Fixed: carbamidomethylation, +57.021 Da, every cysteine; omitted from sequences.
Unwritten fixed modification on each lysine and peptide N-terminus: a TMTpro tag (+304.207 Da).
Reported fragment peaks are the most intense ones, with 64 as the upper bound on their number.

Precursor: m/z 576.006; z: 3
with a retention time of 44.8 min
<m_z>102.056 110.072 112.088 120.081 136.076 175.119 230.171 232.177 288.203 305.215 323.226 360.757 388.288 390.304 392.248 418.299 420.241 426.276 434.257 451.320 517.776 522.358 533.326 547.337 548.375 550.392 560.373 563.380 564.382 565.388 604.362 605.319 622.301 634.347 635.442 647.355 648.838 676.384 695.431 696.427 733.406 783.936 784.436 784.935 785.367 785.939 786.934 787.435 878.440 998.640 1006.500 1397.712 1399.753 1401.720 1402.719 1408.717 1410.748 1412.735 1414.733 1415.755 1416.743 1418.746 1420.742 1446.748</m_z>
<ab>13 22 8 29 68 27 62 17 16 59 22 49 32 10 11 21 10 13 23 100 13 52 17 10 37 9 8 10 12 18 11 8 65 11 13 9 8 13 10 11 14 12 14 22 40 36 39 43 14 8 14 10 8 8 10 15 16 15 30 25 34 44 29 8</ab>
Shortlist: {"IDAEASDLRK": "99%"}
Chemical formula: C62[13C]14H130N16[15N]4O24
Theoretical neutral mass: 1724.9918 Da
Intensity explained: 22%
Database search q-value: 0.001
Observed mass: 1724.996 Da
Annotated peaks:
imm(E) 102.056
imm(R-NH3) 112.088
cleaved tag 305.215
y3^2+ 360.757
a1 390.304
b1 418.299
y1 451.320
b2 533.326
b3 604.362
b4 733.406
b7 1006.500

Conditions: The specimen is from Arabidopsis thaliana. Sample conditions: material: seedlings; medium: MS solid medium. Digested with trypsin. Acquisition details: instrument Q Exactive HF, fragmentation HCD.